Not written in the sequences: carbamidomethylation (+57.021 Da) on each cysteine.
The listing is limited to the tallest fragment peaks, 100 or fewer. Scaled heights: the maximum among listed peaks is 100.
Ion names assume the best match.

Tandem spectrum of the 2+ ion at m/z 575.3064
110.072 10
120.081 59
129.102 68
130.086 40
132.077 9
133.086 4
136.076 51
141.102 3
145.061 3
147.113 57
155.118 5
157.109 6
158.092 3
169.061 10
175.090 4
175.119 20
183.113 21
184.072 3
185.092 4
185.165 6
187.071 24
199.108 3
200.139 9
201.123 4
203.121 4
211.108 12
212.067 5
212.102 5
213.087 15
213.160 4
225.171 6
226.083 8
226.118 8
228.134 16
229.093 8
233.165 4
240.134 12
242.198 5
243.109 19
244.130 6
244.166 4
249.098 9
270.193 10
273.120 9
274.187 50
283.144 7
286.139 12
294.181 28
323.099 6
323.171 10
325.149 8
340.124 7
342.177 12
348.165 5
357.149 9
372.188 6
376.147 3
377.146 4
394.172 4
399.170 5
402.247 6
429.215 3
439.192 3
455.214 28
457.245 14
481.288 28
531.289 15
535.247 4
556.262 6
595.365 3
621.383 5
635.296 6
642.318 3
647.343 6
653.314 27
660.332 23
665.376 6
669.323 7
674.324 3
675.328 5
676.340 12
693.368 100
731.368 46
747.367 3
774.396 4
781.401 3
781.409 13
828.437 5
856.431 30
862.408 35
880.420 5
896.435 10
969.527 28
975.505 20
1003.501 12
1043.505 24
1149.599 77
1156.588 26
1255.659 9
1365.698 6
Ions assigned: {"147.113": "y1 +K", "294.181": "y2 +F", "457.245": "y3 +Y", "669.323": "y5 +PD", "880.420": "y7 +PN", "270.193": "b2 +RI", "481.288": "b4 +PN", "693.368": "b6 +PD", "856.431": "b7 +Y", "1003.501": "b8 +F", "129.102": "y1-H2O", "130.086": "y1-NH3", "862.408": "y7-H2O", "676.340": "b6-NH3", "242.198": "a2", "665.376": "a6", "828.437": "a7", "975.505": "a8", "1149.599": "parent", "120.081": "F immonium", "136.076": "Y immonium"}
Candidate sequences:
#1 RIPNPDYFK [99%]
PTMs: none; Chemical formula: C54H80N14O14; Calculated mass: 1148.5978 Da; Share of listed intensity explained: 46%; Cleavages seen: 5 of 8; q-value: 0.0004; Observed mass: 1148.598 Da

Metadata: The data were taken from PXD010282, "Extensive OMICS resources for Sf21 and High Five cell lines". Species listed for the study: Spodoptera frugiperda and Trichoplusia ni. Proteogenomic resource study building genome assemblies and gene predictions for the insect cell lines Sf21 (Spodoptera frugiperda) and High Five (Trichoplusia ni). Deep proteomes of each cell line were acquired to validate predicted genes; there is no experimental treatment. Experimental condition: strain: Sf21; material: cells; extract: tryptic peptides, high pH reversed-phase prefractionated; method: MaxQuant Andromeda peak list, HCD FTMS. Digested with trypsin. Charge deconvolution was applied to those fragments whose charge was readable.